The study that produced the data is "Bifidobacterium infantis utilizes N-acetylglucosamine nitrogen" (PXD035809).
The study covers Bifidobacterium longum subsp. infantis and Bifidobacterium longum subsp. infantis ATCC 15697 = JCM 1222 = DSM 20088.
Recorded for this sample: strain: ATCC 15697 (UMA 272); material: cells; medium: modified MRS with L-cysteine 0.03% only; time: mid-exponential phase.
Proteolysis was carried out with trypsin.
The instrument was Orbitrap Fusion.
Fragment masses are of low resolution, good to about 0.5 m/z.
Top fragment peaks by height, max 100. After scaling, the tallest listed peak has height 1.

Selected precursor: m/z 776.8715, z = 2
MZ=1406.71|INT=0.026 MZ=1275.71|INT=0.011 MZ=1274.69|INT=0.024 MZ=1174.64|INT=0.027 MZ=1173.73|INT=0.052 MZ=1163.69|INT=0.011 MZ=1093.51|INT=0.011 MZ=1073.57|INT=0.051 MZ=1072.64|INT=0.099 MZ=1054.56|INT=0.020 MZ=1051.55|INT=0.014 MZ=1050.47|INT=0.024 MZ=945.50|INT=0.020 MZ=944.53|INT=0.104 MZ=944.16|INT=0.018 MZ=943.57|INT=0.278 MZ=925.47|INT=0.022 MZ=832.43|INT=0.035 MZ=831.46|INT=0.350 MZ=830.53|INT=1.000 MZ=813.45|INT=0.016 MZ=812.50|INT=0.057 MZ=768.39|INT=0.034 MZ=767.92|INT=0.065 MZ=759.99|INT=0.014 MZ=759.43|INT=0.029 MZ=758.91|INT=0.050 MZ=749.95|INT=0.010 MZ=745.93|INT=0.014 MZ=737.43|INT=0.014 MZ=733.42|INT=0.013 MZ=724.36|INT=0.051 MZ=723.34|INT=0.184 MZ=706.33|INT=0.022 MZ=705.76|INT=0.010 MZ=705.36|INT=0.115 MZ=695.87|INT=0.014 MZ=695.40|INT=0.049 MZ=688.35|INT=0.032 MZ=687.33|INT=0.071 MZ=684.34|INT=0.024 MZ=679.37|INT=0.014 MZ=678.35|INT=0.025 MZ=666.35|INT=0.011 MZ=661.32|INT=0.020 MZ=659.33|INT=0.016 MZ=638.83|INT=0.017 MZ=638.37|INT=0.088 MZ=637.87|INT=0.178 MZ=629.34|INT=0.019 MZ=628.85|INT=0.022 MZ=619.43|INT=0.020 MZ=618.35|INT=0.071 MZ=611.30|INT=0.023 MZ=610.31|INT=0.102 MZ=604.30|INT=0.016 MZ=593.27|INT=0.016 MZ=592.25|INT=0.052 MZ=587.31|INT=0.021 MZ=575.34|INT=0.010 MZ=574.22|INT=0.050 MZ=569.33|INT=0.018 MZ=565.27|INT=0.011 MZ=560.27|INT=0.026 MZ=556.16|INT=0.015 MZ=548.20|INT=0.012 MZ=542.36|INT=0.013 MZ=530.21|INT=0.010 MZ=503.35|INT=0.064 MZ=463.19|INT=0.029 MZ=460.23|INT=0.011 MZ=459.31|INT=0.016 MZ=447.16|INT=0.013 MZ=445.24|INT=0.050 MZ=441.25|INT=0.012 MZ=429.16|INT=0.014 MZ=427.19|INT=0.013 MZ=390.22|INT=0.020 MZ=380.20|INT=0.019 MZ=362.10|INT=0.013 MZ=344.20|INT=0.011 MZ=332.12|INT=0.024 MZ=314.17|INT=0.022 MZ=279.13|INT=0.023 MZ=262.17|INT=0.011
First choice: YDTTEIPDDLKDK
Confidence: secure
Modifications: none; Elemental formula: C67H105N15O27; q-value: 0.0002; Protein's organism: Bifidobacterium longum; Measured neutral mass: 1551.728 Da; Order taken from the database: Y1-D2, P7-D8, K11-D12
Peak assignments:
mz,ion
830.53,y7
831.46,y7 iso1
943.57,y8
723.34,b6
637.87,y11++
705.36,b6-H2O
610.31,b5
1072.64,y9
618.35,y5
767.92,parent-H2O++
503.35,y4
812.50,y7-H2O
1173.73,y10
592.25,b5-H2O
1073.57,y9 iso1
724.36,b6 iso1
463.19,b4-H2O
1174.64,y10 iso1
1406.71,b12
1050.47,b9
611.30,b5 iso1
279.13,b2
628.85,y11-H2O++
925.47,y8-H2O
587.31,y10++
390.22,y3
619.43,y5 iso1
593.27,b5-H2O iso1
1051.55,b9 iso1